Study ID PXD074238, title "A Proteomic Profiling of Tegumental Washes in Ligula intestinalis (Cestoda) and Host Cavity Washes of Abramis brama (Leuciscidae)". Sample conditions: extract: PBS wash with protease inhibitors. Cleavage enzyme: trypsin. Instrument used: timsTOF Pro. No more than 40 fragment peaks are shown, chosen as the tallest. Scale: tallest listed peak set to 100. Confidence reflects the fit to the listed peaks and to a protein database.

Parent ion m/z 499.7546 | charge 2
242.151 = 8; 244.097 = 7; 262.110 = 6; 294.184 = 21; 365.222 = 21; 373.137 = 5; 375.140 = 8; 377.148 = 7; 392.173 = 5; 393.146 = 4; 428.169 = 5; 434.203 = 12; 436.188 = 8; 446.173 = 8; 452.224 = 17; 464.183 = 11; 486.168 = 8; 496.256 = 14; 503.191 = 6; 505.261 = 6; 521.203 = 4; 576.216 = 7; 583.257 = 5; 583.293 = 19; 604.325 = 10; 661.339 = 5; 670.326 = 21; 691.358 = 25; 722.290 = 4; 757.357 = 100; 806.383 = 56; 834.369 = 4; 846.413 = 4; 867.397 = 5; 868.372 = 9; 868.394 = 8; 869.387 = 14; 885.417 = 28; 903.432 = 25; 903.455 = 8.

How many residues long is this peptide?
It has 9 residues.

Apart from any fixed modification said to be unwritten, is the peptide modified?
No reportable modification.

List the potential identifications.
1. IQSSSMAFK	very high, 99%

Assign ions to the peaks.
y7 = 757.357; y8 = 885.417; y3 = 365.222; y2 = 294.184; y6 = 670.326; y5 = 583.293; y4 = 496.256; y8-H2O^2 = 434.203; y8-NH3 = 868.394; b2 = 242.151; int. SSMA = 377.148; int. SSSM = 393.146

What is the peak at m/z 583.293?
The peak at m/z 583.293 is y5: the last 5 residues (SMAFK), charge 1+.

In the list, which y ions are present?
y2, y3, y4, y5, y6, y7 and y8.

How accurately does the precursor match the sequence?
Calculated m/z 499.7524 implies an error of +4.4 ppm.

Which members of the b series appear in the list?
b2.